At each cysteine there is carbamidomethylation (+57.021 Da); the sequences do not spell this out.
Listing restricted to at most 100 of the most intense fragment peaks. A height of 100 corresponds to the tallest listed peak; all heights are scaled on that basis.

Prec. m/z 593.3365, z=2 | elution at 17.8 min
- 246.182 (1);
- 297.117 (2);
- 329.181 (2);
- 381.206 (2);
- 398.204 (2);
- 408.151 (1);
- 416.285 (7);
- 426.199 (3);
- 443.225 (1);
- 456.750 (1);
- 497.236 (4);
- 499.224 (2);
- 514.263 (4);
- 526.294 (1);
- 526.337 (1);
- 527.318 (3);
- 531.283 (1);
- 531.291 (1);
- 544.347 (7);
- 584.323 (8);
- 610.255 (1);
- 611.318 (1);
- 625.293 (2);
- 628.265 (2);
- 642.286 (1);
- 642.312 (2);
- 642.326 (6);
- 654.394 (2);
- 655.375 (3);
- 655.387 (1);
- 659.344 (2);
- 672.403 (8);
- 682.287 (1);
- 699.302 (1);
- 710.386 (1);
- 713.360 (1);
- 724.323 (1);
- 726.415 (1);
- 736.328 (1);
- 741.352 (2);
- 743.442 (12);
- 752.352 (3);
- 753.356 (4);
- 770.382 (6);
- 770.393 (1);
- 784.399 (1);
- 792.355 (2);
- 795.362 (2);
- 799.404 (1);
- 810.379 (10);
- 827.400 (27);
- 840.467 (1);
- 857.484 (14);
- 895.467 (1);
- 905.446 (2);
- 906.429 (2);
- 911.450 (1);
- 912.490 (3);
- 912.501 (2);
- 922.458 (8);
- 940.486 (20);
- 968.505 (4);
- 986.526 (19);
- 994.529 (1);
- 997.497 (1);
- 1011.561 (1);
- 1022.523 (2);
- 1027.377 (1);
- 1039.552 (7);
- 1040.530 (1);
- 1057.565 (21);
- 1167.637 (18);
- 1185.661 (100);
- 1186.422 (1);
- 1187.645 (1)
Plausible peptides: {"KAENAQQGIVK": "99%"}
Modifications: none | Chemical formula: C50H88N16O17 | Calculated monoisotopic mass: 1184.6513 Da | Precursor error: +6.0 ppm | Share of listed intensity explained: 77% | Taxon: Chryseobacterium nematophagum | Order not shown by the fragments: none
Peaks accounted for: 1185.661: parent, 827.400: b8, 1057.565: y10, 940.486: b9, 986.526: y9, 857.484: y8, 743.442: y7, 810.379: b8-NH3, 584.323: parent-H2O++, 672.403: y6, 1039.552: b10, 544.347: y5, 416.285: y4, 642.326: b6, 770.382: b7, 497.236: b5-NH3, 753.356: b7-NH3, 514.263: b5, 655.375: y6-NH3, 527.318: y5-NH3, 426.199: b4-NH3, 912.490: a9, 625.293: b6-NH3, 1022.523: b10-NH3, 329.181: b3, 799.404: a8, 246.182: y2, 443.225: b4, 1011.561: a10, 1040.530: y10-NH3, 726.415: y7-NH3

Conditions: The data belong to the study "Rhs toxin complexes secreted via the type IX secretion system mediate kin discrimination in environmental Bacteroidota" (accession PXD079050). Sampled organism(s): Chryseobacterium nematophagum. The sample: material: culture supernatant (secreted proteins); time: overnight culture; extract: TCA precipitation. The protease here was trypsin. Acquired on timsTOF HT.